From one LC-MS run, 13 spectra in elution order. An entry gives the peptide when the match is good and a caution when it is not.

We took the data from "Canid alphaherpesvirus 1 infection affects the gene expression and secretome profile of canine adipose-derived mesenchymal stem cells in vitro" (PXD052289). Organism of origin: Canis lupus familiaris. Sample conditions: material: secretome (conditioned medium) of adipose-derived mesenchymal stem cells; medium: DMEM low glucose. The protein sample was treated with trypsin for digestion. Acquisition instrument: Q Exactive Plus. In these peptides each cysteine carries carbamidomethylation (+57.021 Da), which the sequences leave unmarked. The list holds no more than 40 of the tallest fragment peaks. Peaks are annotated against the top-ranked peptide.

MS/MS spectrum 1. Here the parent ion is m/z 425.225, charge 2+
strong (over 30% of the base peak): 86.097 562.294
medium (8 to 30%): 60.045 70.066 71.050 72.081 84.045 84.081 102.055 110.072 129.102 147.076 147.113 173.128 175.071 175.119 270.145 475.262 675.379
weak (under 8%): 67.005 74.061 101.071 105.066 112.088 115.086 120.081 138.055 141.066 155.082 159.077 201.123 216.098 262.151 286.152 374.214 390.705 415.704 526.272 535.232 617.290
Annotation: y1 +R (175.119); y3 +AQ (374.214); y4 +T (475.262); y5 +S (562.294); y6 +L (675.379); b2 +SS (175.071); y2-NH3 (286.152); b3-H2O (270.145); a1 (60.045); a2 (147.076); int SL-CO (173.128); int SL (201.123); imm T (74.061); imm Q-NH3 (84.045); imm L/I (86.097); imm Q (101.071); imm R-NH3 (112.088)
Match: SSLSTAQR
Assignment confidence: secure, 99%
Modifications: none
Backbone bonds with an ion: 5 of 7
Precursor neutral mass: 848.435 Da
Order not fixed by the main ion series: A6-Q7

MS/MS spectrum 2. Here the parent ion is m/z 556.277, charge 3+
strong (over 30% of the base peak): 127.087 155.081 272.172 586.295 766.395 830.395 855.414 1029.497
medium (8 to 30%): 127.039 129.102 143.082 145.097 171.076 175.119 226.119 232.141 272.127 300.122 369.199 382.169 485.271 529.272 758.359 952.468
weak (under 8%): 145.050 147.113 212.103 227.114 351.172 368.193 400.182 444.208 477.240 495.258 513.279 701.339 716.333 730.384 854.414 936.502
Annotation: no assignments
Match: unknown
Precursor neutral mass: 1665.809 Da

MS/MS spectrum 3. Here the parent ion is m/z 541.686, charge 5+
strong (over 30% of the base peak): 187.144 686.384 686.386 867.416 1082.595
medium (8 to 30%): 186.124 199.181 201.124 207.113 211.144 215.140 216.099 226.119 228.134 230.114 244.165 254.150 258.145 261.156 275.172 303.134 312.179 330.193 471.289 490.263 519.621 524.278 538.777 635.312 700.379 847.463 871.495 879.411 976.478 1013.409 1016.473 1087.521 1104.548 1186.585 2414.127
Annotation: y2 +QK (275.172); y4 +TN (490.263); y6 +PV (686.384); y8 +GK (871.495); y13++ (700.379); y2-NH3 (258.145); b3-H2O (254.150); a3 (244.165)
Match: ATVQGAQHVFQHAVTQEGKPVTNQK as its M+1 isotope
Assignment confidence: uncertain, 60%
Precursor neutral mass: 2703.394 Da (M+1 peak)

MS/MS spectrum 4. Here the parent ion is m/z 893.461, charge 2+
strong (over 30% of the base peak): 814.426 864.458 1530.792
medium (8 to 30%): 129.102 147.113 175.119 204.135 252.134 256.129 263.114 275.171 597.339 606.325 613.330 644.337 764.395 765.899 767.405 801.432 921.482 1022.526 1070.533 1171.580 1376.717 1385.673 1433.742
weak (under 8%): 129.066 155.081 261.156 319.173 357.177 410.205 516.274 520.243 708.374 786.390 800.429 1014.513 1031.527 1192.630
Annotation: y1 +K (147.113); y2 +G (204.135); y3 +A (275.171); y6 +P[+15.9949]GA (516.274); y7 +P (613.330); y9 +PG (767.405); y10 +P (864.458); y11 +G (921.482); y12 +T (1022.526); y14 +GI (1192.630); y16 +PS (1376.717); y17 +G (1433.742); y18 +P (1530.792); y18++ (765.899); y19++ +P (814.426); b3 +TGP (256.129); b5 +PG (410.205); b9 (764.395); y1-H2O (129.102); y17-H2O++ (708.374); int GA (129.066); int GP (155.081); int GPP (252.134)
Match: TGPPGPSGITGPPGPP[+15.9949]GAAGK
Assignment confidence: favoured, 70%
Precursor neutral mass: 1784.907 Da

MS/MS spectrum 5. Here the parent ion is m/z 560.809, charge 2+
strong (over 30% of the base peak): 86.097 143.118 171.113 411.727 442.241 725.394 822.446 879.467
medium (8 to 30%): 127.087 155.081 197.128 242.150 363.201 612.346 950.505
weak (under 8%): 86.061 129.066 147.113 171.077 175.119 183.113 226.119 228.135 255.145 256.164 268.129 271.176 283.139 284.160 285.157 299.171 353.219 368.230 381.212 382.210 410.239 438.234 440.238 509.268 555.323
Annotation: y1 +R (175.119); y4 +P[+15.9949]GP (442.241); y5 +I (555.323); y6 +G (612.346); y7 +P[+15.9949] (725.394); y7++ (363.201); y8 +P (822.446); y8++ (411.727); y9 +G (879.467); y9++ (440.238); y10 +A (950.505); b2 +GL (171.113); b3 +A (242.150); b4 +G (299.171); b6 +PP[+15.9949] (509.268); y2-NH3 (255.145); a2 (143.118); a4 (271.176); int GP-CO (127.087); int AG (129.066); int GP (155.081); int P[+15.9949]G (171.077); int AGP (226.119); int GPP[+15.9949] (268.129); int P[+15.9949]GI (284.160); int PP[+15.9949]GI (381.212); imm L/I (86.097)
Match: GLAGPP[+15.9949]GIP[+15.9949]GPR
Assignment confidence: favoured, 70%
Precursor neutral mass: 1119.603 Da

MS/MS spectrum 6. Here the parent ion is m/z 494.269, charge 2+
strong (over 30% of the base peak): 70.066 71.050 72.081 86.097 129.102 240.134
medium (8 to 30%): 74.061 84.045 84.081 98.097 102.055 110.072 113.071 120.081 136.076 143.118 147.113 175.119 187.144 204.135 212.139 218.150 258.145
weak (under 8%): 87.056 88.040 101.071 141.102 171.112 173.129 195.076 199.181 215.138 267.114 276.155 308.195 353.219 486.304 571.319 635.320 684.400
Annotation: y1 +K (147.113); y2 +G (204.135); y6 (635.320); b2 +[+26.0157]-VN (240.134); b3 +L (353.219); y1-H2O (129.102); y6-CH4SO (571.319); y7-CH4SO (684.400); a1 (98.097); a2 (212.139); imm V (72.081); imm K-NH3 (84.081); imm L/I (86.097); imm N (87.056)
Match: [+26.0157]-VNLAM[+15.9949]NVGK
Assignment confidence: outside chance, 35%
Precursor neutral mass: 986.523 Da

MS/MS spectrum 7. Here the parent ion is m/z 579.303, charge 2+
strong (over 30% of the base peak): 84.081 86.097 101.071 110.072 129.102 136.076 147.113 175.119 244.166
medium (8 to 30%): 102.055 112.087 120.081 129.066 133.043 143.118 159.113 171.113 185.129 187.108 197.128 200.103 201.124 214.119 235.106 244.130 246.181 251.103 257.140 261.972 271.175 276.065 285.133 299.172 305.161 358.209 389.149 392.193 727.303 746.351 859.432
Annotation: y1 +K (147.113); y2 +P (244.166); y3 +N (358.209); y6 +CDL (746.351); y7 +L (859.432); b2 +VA (171.113); b3 +Q (299.172); y1-H2O (129.102); a2 (143.118); a3 (271.175); int LCD (389.149); imm K-NH3 (84.081); imm L/I (86.097); imm Q (101.071); imm C(cam) (133.043)
Match: VAQLCDLNPK
Assignment confidence: favoured, 75%
Precursor neutral mass: 1156.591 Da

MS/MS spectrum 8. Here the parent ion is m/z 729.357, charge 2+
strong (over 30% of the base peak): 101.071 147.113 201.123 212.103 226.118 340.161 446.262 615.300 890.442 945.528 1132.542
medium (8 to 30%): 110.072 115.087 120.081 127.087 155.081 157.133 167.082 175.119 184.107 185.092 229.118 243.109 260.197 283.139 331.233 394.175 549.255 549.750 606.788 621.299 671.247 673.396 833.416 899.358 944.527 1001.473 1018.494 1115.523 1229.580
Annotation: y1 +K (147.113); y2 +I (260.197); y3 +A (331.233); y4 +D (446.262); y6 +NL (673.396); y7 +C (833.416); y8 +G (890.442); y9 +Q (1018.494); y10 +N (1132.542); y11 +P (1229.580); y11++ (615.300); b2 +ID (229.118); b8 (899.358); y9-NH3 (1001.473); y10-NH3 (1115.523); y11-NH3++ (606.788); a2 (201.123); int PN-CO (184.107); int PN (212.103); int NQ (243.109); int PNQ (340.161); imm Q (101.071)
Match: IDPNQGCNLDAIK
Assignment confidence: secure, 99%
Modifications: only the fixed ones
Backbone bonds with an ion: 11 of 12
Precursor neutral mass: 1456.699 Da
Order not fixed by the main ion series: I1-D2

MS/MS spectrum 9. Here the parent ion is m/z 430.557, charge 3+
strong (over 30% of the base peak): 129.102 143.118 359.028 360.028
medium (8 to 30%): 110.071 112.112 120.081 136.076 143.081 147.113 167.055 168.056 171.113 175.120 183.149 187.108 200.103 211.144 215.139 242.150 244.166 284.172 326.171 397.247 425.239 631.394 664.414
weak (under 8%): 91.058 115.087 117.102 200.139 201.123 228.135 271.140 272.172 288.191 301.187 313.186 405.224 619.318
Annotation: y1 +K (147.113); y2 +H (284.172); y5 +STF (619.318); b2 +[+26.0157]-AL (211.144); b3 +D (326.171); b4 +V (425.239); y1-H2O (129.102); a2 (183.149); a4 (397.247); imm H (110.071); imm F (120.081)
Match: [+26.0157]-ALDVM[+15.9949]VSTFHK
Assignment confidence: probable, 85%
Modifications: an acetaldehyde adduct on the N-terminus and oxidation on M5
Backbone bonds with an ion: 6 of 10
Precursor neutral mass: 1288.649 Da
Order not fixed by the main ion series: A1-L2, M5-V6, S7-F9

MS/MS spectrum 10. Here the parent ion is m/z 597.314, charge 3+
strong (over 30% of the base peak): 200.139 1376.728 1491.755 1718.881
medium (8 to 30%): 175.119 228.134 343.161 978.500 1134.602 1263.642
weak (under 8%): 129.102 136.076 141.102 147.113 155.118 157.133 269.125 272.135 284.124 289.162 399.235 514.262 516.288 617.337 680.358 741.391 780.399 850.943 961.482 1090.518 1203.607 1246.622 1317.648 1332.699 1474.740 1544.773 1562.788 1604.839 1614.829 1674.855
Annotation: y13 (1562.788); b2 +NL (228.134); b3 +D (343.161); b6 +IER (741.391); b10 (1203.607); b11 +N (1317.648); y13-H2O (1544.773); a2 (200.139); int IER (399.235); int DIER (514.262); imm Y (136.076)
Match: NLDIERPTYTNVNQL
Assignment confidence: favoured, 65%
Precursor neutral mass: 1788.920 Da

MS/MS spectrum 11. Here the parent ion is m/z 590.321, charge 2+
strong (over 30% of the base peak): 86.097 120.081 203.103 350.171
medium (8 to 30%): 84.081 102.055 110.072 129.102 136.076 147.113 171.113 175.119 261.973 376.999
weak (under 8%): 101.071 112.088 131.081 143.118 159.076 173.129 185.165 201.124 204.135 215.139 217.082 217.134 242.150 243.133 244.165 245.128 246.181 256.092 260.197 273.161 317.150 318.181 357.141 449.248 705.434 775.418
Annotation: y1 +K (147.113); y2 +V (246.181); y7 (705.434); b2 +GT (159.076); y1-H2O (129.102); b3-H2O (256.092); b4-H2O (357.141); a2 (131.081); int AGI (242.150); int AFV (318.181); imm K-NH3 (84.081); imm L/I (86.097); imm F (120.081)
Match: GTDTVAGIAFVK as its M+1 isotope
Assignment confidence: uncertain, 40%
Precursor neutral mass: 1178.627 Da (M+1 peak)

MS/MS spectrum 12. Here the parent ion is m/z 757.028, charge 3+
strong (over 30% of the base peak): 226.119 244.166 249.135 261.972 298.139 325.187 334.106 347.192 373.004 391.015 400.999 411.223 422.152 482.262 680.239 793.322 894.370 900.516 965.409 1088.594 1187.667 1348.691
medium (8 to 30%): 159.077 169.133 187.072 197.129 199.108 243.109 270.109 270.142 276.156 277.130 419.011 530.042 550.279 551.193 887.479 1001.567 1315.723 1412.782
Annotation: y2 +PK (244.166); y11 (1348.691); b2 +DA (187.072); b3 +M[+15.9949] (334.106); b3-CH4SO (270.109); a2 (159.077)
Match: DAM[+15.9949]LENQTPEFFQDVNKPK as its M+2 isotope
Assignment confidence: uncertain, 60%
Precursor neutral mass: 2268.062 Da (M+2 peak)

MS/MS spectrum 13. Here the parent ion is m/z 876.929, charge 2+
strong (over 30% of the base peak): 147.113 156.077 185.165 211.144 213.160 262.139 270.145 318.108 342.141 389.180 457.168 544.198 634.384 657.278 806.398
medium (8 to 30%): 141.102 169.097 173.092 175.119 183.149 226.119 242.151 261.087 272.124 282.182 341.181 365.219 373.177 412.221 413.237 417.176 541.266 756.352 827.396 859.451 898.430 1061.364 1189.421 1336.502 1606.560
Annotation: no assignments
Match: no confident match
Precursor neutral mass: 1751.843 Da